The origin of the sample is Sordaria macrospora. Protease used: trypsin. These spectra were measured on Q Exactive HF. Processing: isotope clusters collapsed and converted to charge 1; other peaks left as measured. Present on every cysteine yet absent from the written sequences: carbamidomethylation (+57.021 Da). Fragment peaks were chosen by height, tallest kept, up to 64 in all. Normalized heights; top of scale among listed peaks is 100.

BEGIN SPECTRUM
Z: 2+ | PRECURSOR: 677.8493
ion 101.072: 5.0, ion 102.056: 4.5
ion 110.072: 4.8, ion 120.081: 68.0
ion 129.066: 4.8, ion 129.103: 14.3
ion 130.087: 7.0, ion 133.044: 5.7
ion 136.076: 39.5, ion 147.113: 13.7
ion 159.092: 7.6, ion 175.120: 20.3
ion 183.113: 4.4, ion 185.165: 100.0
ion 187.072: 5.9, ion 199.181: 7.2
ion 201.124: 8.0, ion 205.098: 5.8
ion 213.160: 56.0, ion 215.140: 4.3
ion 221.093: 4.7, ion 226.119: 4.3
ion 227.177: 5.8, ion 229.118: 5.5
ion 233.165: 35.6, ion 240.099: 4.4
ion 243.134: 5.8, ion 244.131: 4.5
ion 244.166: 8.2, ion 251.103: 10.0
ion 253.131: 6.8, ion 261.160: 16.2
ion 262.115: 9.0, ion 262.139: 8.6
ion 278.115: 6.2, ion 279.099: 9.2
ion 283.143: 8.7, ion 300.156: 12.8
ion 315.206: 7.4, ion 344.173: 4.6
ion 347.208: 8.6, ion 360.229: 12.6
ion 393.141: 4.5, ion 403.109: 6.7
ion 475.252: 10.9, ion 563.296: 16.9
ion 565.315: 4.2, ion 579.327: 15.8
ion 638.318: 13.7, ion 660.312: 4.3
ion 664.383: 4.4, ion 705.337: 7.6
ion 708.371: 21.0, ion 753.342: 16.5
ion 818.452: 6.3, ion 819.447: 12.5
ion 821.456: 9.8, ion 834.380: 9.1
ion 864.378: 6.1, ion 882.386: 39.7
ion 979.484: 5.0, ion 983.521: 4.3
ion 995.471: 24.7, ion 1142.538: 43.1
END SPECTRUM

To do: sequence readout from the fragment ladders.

The precursor m/z of 677.8493 at charge 2+ translates to a neutral mass of 1353.684 Da.

With water plus a proton (19.018) as the starting point, the y ladder from the C-terminus reads:
y1 147.113: +128.095 = K
y2 262.139: +115.026 = perhaps D
y4 475.252: +213.113 = maybe G + R, or N + V; order not shown
y5 638.318: +163.066 = Y
y6 753.342: +115.024 = D
y7 882.386: +129.044 = E
y8 995.471: +113.085 = L/I
y9 1142.538: +147.067 = F
The whole peptide (MH+) lies 212.15 above the last y ion, matching maybe L/I + V; order not shown

b ions, from the N-terminus, starting at a proton (1.007):
b2 213.160: +212.153 = maybe L/I + V; order not shown
b3 360.229: +147.069 = F

What the steps support is [212.153 Da]FLEDY[213.113 Da][115.026 Da]K; they leave the rest open. Each L may be isoleucine.

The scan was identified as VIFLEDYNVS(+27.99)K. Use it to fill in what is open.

212.153 = VI (calculated 212.152)
213.113 = NV (calculated 213.111)
115.026 = S(+27.99) (calculated 115.027)
Calculated mass 1353.682 Da; observed 1353.684 Da.

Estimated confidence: 0.90
Fragment ions: 147.113 is y1 +K, 262.139 is y2 +S(+27.99), 475.252 is y4 +NV, 638.318 is y5 +Y, 753.342 is y6 +D, 882.386 is y7 +E, 995.471 is y8 +L, 1142.538 is y9 +F, 213.160 is b2 +VI, 360.229 is b3 +F, 129.103 is y1-H2O, 130.087 is y1-NH3, 244.131 is y2-H2O, 864.378 is y7-H2O, 185.165 is a2, 215.140 is int. LE-CO, 233.165 is int. IF-CO, 243.134 is int. LE, 251.103 is int. DY-CO, 261.160 is int. IF, 278.115 is int. YN, 279.099 is int. DY, 393.141 is int. DYN, 102.056 is Imm-E, 120.081 is Imm-F, 136.076 is Imm-Y